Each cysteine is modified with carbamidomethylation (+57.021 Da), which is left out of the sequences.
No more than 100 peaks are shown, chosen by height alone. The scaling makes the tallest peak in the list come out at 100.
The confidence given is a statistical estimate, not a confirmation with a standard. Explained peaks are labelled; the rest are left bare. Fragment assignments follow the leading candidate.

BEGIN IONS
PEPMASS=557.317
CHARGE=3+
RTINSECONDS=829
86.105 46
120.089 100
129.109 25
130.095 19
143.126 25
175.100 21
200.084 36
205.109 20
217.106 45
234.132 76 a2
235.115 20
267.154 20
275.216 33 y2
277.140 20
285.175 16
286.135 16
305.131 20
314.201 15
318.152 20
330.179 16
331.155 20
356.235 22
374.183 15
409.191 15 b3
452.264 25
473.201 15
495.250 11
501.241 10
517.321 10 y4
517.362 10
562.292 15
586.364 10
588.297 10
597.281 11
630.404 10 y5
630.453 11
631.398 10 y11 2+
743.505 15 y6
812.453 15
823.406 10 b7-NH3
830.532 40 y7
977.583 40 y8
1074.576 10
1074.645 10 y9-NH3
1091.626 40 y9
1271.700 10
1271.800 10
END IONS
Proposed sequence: NFFGLNFSLLEIKK
ID confidence: high
Elemental formula: C81H124N18O20 | Theoretical neutral mass: 1668.9239 Da | Explained intensity: 30% | Bond coverage: 8 of 13 | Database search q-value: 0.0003 | Source protein: Alanine--tRNA ligase (alaS, P56452) | Organism: Helicobacter pylori | Measured neutral mass: 1668.929 Da

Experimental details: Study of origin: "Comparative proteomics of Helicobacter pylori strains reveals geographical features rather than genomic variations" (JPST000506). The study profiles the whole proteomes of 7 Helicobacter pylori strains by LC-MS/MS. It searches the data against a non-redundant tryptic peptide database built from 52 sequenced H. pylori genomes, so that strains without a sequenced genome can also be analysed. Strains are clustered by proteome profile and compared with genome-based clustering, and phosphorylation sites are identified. Conditions of this sample: organism: Helicobacter pylori. The proteins underwent trypsin digestion.